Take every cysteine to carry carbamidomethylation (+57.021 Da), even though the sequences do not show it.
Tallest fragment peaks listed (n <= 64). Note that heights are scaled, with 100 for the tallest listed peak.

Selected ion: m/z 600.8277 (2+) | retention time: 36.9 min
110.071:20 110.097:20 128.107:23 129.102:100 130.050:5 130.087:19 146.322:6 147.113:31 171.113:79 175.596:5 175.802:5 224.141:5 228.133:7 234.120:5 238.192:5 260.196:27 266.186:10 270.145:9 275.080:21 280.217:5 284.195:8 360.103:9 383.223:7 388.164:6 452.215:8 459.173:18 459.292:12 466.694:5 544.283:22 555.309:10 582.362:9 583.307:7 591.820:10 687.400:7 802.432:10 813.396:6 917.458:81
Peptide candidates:
1. (+42.01)-LKDDEVAQLK	moderate
2. LK(+42.01)DDEVAQLK	very low
From protein: L-lactate dehydrogenase B chain (LDHB, P07195); Taxon: Homo sapiens; Observed mass: 1199.641 Da
Annotated peaks (top candidate): y1-H2O = 129.102, y8 = 917.458, y1 = 147.113, y2 = 260.196, a1 = 128.107, y1-NH3 = 130.087, internal DDEV = 459.173, y4 = 459.292, prec-H2O^2 = 591.820, y7 = 802.432, b2-H2O = 266.186, internal DDE = 360.103, b2 = 284.195, y6 = 687.400, b7 = 813.396

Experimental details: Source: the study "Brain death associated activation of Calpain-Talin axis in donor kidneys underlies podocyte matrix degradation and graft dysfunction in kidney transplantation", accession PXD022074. The origin of the sample is Homo sapiens. Sample details: run type: fraction series; material: kidney cortex biopsy, pooled; fraction: gel slice 16. Cleavage enzyme: trypsin. Instrument = Q Exactive HF.